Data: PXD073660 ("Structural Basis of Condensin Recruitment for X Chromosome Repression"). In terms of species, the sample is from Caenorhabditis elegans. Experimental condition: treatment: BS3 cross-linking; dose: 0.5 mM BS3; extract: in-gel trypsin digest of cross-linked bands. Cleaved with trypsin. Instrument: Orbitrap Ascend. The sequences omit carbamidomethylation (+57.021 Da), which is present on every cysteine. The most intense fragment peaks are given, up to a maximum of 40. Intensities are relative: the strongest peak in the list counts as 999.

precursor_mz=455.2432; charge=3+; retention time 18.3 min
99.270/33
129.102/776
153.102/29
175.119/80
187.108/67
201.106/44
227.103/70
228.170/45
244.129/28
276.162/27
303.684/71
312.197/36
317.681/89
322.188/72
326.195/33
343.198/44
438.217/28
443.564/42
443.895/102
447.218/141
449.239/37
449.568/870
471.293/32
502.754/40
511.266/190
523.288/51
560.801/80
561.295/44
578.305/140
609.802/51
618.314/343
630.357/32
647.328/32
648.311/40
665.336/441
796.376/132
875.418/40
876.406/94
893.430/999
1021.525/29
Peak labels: 175.119 is y1, 322.188 is y2, 578.305 is y4, 665.336 is y5, 796.376 is y6, 893.430 is y7, 447.218 is y7(2+), 1021.525 is y8, 511.266 is y8(2+), 560.801 is y9(2+), 618.314 is y10(2+), 244.129 is b2, 343.198 is b3, 471.293 is b4, 647.328 is y5-18, 648.311 is y5-17, 875.418 is y7-18, 876.406 is y7-17, 438.217 is y7-18(2+), 502.754 is y8-17(2+), 609.802 is y10-17(2+), 227.103 is b2-17, 276.162 is b5-17(2+), 449.239 is prec-18(3+), 449.568 is prec-17(3+), 228.170 is internal VK
Suggested sequence: KDVKPMSQQFR
Posterior probability: 99%
Runners-up: none in contention
Modified residues: none | Chemical formula: C59H98N18O17S | Monoisotopic mass: 1362.7078 Da | Error: -0.0 ppm | Bonds covered: 9 of 10 | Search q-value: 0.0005 | Taxon: Caenorhabditis elegans